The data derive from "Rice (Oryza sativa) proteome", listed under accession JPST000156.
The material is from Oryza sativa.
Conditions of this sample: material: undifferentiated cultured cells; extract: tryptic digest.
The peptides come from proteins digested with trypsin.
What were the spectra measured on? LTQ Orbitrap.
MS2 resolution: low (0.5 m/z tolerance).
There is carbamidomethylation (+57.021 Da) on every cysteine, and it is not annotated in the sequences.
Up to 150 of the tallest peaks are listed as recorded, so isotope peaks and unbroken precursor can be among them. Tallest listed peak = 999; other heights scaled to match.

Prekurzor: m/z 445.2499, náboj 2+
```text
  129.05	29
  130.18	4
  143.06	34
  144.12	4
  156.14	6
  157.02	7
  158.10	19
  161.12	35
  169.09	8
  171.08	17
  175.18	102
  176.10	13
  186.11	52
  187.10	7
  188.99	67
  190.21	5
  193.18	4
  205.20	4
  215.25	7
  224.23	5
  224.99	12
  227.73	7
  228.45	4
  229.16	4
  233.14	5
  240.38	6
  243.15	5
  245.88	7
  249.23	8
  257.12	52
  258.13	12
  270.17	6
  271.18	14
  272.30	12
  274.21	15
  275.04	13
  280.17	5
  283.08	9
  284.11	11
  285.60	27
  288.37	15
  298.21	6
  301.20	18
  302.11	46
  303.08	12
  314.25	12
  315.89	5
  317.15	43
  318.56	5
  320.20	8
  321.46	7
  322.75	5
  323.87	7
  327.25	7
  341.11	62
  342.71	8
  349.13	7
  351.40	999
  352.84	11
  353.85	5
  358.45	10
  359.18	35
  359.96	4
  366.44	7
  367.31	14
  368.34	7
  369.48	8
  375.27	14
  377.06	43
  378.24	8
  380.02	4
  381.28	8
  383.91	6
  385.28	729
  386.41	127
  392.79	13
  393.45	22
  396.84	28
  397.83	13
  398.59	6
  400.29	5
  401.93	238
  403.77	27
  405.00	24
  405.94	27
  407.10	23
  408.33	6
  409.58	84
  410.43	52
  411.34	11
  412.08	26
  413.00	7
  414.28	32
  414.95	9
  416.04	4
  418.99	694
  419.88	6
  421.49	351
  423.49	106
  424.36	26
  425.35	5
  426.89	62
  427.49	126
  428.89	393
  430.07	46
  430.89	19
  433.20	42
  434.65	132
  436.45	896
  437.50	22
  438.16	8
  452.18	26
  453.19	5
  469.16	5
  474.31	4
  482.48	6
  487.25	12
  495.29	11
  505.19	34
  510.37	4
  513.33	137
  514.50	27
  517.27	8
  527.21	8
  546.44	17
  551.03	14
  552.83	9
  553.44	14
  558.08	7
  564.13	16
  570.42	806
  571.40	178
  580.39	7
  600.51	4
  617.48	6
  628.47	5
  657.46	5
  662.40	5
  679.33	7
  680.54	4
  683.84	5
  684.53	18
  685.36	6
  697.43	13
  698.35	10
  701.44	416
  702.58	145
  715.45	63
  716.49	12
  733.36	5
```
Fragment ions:
  175.18 y1+ +R
  385.28 y3+ +PI
  513.33 y4+ +K
  570.42 y5+ +G
  701.44 y6+ +M
  351.40 y6++
  401.93 y7++ +T
  505.19 b5+
  715.45 b7+ +PI
  302.11 b3-H2O+
  359.18 b4-H2O+
  161.12 a2+
  436.45 p-H2O++
  386.41 y3+ M+1
  514.50 y4+ M+1
  571.40 y5+ M+1
  702.58 y6+ M+1
  716.49 b7+ M+1
Suggested sequence: STMGKPIR [firm]
Modified residues: none; Calculated monoisotopic mass: 888.4851 Da; Residues the ladder does not order: P6-I7